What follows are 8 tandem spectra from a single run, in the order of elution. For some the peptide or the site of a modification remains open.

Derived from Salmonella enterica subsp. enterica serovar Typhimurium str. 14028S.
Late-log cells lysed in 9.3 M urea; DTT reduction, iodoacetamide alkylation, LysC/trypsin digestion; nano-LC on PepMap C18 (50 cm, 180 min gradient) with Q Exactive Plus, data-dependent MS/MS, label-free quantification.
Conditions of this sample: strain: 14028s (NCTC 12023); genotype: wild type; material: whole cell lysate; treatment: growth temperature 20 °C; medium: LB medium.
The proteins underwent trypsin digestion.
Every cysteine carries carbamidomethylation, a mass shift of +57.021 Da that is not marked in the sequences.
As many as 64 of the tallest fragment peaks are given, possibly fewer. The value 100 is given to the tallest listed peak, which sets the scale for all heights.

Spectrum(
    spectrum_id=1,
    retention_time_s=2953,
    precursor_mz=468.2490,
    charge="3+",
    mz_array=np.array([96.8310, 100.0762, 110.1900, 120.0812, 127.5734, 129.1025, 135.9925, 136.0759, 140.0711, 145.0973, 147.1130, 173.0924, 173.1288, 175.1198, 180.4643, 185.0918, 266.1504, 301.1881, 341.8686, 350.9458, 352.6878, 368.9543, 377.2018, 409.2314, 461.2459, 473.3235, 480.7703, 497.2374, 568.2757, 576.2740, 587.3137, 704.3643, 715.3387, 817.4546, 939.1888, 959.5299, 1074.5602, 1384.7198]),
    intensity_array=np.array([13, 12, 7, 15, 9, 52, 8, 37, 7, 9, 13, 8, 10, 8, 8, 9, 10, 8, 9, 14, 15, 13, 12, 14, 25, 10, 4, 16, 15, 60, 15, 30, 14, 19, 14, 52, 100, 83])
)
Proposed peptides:
- QTVDAALKDAQSR (near certain, 99%)
Matched intensity: 48%
Identified fragments: 175.1198 is y(1), 301.1881 is a(3), 352.6878 is y(6)^2, 409.2314 is y(7)^2, 461.2459 is y(4), 497.2374 is b(5)-H2O, 568.2757 is b(6)-H2O, 576.2740 is y(5), 587.3137 is y(11)^2, 704.3643 is y(6), 817.4546 is y(7), 959.5299 is y(9), 1074.5602 is y(10)

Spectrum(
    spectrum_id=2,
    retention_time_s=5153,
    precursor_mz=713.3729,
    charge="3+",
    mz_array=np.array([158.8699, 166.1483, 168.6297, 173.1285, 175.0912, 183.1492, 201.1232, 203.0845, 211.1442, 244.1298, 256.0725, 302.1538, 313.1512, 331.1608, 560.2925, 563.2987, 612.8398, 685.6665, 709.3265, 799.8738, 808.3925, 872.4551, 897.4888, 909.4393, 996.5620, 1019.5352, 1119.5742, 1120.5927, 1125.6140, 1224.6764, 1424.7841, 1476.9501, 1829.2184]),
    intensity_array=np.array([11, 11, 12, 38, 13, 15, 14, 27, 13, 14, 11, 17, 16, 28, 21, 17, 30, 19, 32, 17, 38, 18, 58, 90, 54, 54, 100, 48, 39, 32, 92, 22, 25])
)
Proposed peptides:
- KAKPGQDFFPLTVNYQER (very likely, 90%)
Matched intensity: 34%
Identified fragments: 560.2925 is y(9)^2, 709.3265 is y(5), 808.3925 is y(6), 872.4551 is b(8), 909.4393 is y(7), 1019.5352 is b(9), 1119.5742 is y(9)
Another precursor seems to contribute: AMVEVFLNRGYK, charge 2, m/z 713.88; its peaks: 203.0845 is b(2), 302.1538 is b(3), 897.4888 is y(7), 996.5620 is y(8), 1224.6764 is y(10)

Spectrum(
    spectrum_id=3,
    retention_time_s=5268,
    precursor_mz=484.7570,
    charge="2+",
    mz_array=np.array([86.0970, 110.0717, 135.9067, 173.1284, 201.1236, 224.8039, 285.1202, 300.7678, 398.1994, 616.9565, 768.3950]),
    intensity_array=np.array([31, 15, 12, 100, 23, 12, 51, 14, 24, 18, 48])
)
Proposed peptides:
- SIEQLLHE (very likely, 90%)
Matched intensity: 84%
Identified fragments: 86.0970 is immonium L/I, 110.0717 is immonium H, 173.1284 is a(2), 201.1236 is b(2), 285.1202 is y(2), 398.1994 is y(3), 768.3950 is y(6)

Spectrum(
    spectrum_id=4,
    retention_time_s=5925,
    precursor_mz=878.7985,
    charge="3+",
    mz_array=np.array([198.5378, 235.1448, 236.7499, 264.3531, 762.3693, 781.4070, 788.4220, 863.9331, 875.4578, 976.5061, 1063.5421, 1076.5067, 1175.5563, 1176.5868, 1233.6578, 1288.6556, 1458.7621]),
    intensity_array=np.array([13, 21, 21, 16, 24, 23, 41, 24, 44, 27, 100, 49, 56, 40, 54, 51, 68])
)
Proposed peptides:
- YVEAVGREGDVLLGISTSGNSGNVIK (very likely, 90%)
Matched intensity: 76%
Identified fragments: 235.1448 is a(2), 788.4220 is y(8), 875.4578 is y(9), 976.5061 is y(10), 1063.5421 is y(11), 1076.5067 is b(10), 1175.5563 is b(11), 1233.6578 is y(13), 1288.6556 is b(12), 1458.7621 is b(14)

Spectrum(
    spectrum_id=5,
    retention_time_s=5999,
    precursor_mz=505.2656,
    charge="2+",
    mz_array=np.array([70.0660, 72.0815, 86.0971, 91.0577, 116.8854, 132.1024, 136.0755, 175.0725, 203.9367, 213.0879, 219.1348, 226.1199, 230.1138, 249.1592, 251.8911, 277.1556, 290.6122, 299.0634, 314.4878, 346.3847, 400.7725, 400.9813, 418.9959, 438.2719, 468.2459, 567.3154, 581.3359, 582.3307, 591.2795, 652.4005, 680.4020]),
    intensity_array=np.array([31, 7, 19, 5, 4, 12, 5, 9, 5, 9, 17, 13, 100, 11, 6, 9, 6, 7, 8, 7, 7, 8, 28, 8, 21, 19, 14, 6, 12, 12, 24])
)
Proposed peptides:
- YLAENISSL (near certain, 99%)
Matched intensity: 19%
Identified fragments: 86.0971 is immonium L/I, 132.1024 is y(1), 136.0755 is immonium Y, 219.1348 is y(2), 249.1592 is a(2), 277.1556 is b(2), 591.2795 is b(5)

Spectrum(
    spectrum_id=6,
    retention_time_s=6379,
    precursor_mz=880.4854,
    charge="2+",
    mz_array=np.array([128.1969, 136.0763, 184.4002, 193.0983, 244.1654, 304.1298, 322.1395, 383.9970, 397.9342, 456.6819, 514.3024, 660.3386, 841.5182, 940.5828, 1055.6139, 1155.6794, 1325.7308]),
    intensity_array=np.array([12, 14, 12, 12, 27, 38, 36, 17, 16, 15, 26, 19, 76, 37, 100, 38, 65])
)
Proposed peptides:
- GYTLGNVDVTIIAQAPK (very likely, 90%)
Matched intensity: 77%
Identified fragments: 136.0763 is immonium Y, 193.0983 is a(2), 244.1654 is y(2), 304.1298 is b(3)-H2O, 322.1395 is b(3), 514.3024 is y(5), 841.5182 is y(8), 940.5828 is y(9), 1055.6139 is y(10), 1325.7308 is y(13)

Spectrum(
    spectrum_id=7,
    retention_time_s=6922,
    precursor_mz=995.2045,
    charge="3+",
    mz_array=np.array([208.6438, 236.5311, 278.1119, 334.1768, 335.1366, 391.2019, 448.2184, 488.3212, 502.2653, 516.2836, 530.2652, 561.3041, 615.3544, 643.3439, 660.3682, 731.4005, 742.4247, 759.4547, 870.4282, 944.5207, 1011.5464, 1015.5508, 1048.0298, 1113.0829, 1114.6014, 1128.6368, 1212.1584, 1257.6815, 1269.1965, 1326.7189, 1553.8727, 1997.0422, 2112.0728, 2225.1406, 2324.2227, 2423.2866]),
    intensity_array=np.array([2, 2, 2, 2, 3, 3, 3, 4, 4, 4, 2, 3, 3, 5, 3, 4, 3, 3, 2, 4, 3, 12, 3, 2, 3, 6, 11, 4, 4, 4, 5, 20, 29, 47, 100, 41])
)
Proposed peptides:
- LGYNLVVLDSQNNPAKELANVQDLTVR (near certain, 99%)
Matched intensity: 91%
Identified fragments: 278.1119 is internal YN, 334.1768 is b(3), 335.1366 is internal GYN, 448.2184 is b(4), 488.3212 is y(4), 561.3041 is b(5), 643.3439 is b(6)-NH3, 660.3682 is b(6), 731.4005 is y(6), 742.4247 is b(7)-NH3, 759.4547 is b(7), 944.5207 is y(8), 1011.5464 is b(19)-H2O^2, 1015.5508 is y(9), 1048.0298 is y(19)-NH3^2, 1113.0829 is y(20)^2, 1128.6368 is y(10), 1212.1584 is y(22)^2, 1257.6815 is y(11), 1553.8727 is y(14), 1997.0422 is y(18), 2112.0728 is y(19), 2225.1406 is y(20), 2324.2227 is y(21), 2423.2866 is y(22)

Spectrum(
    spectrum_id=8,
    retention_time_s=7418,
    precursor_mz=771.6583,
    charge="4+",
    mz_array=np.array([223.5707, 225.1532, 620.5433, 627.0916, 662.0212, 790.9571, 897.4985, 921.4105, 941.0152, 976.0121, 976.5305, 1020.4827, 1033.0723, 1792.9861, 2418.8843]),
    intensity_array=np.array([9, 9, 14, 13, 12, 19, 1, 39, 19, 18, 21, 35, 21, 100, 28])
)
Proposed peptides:
- KGEMNFDVVIASPDAMRVVGQLGQVLGPR (toss-up, 60%)
Identified fragments: 790.9571 is y(15)^2, 921.4105 is b(8), 1020.4827 is b(9), 1792.9861 is y(17)